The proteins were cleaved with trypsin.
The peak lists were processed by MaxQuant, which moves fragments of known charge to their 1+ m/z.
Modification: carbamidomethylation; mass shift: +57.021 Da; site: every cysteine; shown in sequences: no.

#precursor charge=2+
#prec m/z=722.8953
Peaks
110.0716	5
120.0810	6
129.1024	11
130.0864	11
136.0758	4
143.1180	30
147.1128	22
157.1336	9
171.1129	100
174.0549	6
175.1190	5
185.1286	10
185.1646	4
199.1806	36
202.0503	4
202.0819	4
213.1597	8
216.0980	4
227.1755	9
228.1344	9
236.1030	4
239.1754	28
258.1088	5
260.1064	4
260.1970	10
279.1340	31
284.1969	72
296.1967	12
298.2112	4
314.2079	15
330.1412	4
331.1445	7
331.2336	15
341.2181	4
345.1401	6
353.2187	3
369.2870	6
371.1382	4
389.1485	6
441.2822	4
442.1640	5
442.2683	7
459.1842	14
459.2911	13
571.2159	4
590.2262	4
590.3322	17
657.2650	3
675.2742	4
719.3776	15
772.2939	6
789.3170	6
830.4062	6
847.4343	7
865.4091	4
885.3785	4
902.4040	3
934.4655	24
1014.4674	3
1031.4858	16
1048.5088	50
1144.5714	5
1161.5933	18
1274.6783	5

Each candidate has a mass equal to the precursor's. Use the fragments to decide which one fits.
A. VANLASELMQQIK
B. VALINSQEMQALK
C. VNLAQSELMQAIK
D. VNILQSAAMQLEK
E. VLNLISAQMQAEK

B, namely VALINSQEMQALK.

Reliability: secure
Peak labels:
171.1129 → b2
284.1969 → b3
1048.5088 → y9
199.1806 → internal-LI-CO
143.1180 → a2
934.4655 → y8
147.1128 → y1
1161.5933 → y10
590.3322 → y5
1031.4858 → y9-NH3
331.2336 → y3
314.2079 → y3-NH3
719.3776 → y6
459.1842 → internal-NSQE
459.2911 → y4
129.1024 → y1-H2O
130.0864 → y1-NH3
260.1970 → y2
185.1286 → internal-AL
228.1344 → internal-IN
157.1336 → internal-AL-CO
227.1755 → internal-LI
847.4343 → y7
442.2683 → y4-NH3
331.1445 → internal-MQA
830.4062 → y7-NH3
345.1401 → internal-SQE
389.1485 → internal-QEM
258.1088 → internal-QE
1144.5714 → y10-NH3
1274.6783 → y11
216.0980 → internal-SQ
260.1064 → internal-MQ
371.1382 → internal-QEM-H2O
202.0819 → internal-NS
441.2822 → y4-H2O
298.2112 → internal-ALI
341.2181 → internal-LIN
330.1412 → internal-NSQ